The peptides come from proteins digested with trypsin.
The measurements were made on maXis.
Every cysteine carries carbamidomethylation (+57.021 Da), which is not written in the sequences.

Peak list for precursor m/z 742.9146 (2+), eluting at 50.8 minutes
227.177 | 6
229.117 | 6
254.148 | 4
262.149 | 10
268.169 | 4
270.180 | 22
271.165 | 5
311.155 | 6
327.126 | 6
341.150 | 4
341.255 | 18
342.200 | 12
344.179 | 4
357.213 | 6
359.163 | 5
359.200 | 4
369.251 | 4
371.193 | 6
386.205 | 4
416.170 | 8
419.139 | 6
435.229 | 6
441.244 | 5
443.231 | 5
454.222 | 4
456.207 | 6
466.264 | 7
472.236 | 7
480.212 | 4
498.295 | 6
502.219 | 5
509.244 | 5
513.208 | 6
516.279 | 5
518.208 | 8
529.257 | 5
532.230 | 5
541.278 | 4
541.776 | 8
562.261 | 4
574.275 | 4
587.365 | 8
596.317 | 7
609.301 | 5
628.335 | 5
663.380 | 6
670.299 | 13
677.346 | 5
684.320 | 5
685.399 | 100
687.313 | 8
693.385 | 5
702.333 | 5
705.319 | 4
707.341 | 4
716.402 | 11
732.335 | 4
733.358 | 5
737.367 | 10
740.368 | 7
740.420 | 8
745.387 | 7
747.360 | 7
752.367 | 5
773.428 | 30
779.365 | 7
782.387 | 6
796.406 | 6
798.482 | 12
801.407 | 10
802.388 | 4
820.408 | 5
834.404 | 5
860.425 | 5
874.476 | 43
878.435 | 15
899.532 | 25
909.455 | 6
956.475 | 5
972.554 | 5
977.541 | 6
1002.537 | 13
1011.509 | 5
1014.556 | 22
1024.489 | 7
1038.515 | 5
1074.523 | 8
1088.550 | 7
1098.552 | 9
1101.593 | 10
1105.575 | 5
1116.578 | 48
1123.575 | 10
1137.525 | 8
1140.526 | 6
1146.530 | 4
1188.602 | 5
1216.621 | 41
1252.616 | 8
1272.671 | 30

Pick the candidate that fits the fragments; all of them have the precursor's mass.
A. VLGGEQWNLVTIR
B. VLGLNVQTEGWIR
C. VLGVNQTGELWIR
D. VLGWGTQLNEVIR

The answer is VLGVNQTGELWIR, option C.

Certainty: 99%
Peaks accounted for: [(270.180, "b_3"), (341.255, "a_4"), (369.251, "b_4"), (466.264, "b_5-NH3"), (587.365, "y_4"), (693.385, "y_12++"), (716.402, "y_5"), (773.428, "y_6"), (874.476, "y_7"), (1002.537, "y_8"), (1098.552, "y_9-H2O"), (1116.578, "y_9"), (1272.671, "y_11")]